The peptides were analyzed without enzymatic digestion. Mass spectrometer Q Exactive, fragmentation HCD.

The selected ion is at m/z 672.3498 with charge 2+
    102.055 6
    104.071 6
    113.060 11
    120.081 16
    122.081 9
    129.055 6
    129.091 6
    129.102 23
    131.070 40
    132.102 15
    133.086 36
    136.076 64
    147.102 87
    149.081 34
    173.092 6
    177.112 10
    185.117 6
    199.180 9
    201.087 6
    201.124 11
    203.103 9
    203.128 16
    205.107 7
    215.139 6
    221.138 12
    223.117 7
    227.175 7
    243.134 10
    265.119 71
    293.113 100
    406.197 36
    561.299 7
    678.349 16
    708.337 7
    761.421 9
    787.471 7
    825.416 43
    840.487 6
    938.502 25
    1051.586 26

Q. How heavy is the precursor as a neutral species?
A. 1342.685 Da, the result of (m/z minus 1.00728) times 2.

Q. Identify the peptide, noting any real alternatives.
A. YELLFKEGVM[Oxidation]V
Confidence in the match: confident, 99%

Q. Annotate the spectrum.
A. y2 at 265.119, y6 at 678.349, y7 at 825.416, y8 at 938.502, y9 at 1051.586, b2 at 293.113, b3 at 406.197, y2-CH4SO at 201.124, y7-CH4SO at 761.421, internal LL-CO at 199.180, internal EL-CO at 215.139, internal LL at 227.175, internal EL at 243.134, immonium E at 102.055, immonium F at 120.081, immonium Y at 136.076

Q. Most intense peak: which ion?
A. mz=293.113; ion=b2; description=the first 2 residues (YE), charge 1+

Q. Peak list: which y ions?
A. y2, y6, y7, y8 and y9.

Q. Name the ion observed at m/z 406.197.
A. At m/z 406.197: b3, corresponding to the first 3 residues (YEL), charge 1+.

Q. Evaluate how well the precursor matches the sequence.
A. Error in ppm: +0.6 (calculated m/z 672.3494).